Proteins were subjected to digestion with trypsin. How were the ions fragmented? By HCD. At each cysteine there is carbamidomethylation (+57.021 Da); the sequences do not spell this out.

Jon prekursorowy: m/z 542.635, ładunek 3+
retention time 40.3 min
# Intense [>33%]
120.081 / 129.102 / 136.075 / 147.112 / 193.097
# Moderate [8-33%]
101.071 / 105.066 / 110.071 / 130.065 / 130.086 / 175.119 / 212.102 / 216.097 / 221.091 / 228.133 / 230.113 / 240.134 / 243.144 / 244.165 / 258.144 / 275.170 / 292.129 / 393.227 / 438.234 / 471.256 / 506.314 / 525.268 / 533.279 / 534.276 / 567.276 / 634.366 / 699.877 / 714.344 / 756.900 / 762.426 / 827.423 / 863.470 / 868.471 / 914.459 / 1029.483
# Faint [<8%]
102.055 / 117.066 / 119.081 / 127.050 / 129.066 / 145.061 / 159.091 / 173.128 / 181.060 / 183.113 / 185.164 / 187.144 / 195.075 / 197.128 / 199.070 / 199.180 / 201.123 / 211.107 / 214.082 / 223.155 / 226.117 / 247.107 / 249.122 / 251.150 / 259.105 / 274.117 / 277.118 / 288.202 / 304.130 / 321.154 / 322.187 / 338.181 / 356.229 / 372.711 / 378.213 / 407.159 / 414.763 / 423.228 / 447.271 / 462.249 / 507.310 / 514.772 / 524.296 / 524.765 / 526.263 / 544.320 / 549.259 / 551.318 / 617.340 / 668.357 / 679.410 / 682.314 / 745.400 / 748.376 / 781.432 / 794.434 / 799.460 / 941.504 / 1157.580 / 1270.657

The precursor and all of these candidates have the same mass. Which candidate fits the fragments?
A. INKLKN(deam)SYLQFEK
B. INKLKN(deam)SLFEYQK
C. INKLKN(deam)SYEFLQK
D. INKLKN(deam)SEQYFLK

B

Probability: 0.99
Fragment matches:
| m/z | ion |
|---|---|
| 129.102 | y1-H2O |
| 120.081 | F immonium |
| 136.075 | Y immonium |
| 147.112 | y1 |
| 714.344 | y5 |
| 101.071 | Q immonium |
| 130.086 | y1-NH3 |
| 438.234 | y3 |
| 258.144 | y2-NH3 |
| 567.276 | y4 |
| 827.423 | y6 |
| 1029.483 | y8 |
| 275.170 | y2 |
| 756.900 | y12(2+) |
| 228.133 | b2 |
| 914.459 | y7 |
| 699.877 | y11(2+) |
| 102.055 | E immonium |
| 549.259 | y4-H2O |
| 211.107 | b2-NH3 |
| 1157.580 | y9 |
| 799.460 | b7 |
| 1270.657 | y10 |
| 356.229 | b3 |